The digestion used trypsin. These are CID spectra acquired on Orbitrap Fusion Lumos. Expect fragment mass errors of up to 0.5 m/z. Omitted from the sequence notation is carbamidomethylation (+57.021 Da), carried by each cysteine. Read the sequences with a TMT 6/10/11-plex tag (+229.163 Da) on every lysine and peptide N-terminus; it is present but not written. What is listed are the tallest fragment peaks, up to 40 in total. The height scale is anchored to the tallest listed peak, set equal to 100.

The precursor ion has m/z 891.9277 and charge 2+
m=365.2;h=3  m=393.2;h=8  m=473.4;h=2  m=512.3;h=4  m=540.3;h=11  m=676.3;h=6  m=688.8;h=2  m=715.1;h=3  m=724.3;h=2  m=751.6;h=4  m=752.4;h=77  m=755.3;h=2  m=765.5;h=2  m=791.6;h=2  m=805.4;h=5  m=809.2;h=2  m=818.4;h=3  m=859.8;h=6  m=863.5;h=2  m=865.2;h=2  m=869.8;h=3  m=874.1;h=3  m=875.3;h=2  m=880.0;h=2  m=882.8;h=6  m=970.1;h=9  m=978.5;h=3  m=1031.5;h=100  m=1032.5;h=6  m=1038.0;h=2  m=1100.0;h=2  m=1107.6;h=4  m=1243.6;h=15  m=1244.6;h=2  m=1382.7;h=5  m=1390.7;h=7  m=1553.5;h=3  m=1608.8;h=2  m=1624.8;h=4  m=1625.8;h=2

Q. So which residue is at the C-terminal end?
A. Arginine (R)

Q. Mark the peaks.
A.
676.3,y5+
805.4,y6+ +E
1031.5,y8+ +PE
1243.6,y10+ +PD
1390.7,y11+ +F
393.2,b1+ +Y
540.3,b2+ +F
752.4,b4+ +PD
978.5,b6+ +PE
1107.6,b7+ +E
1382.7,b9+ +FQ
1608.8,b11+ +PE
365.2,a1+
1032.5,y8+ isotope
1244.6,y10+ isotope

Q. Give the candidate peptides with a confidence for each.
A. YFPDPEEFQPER [99%]

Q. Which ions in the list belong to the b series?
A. b1, b2, b4, b6, b7, b9 and b11.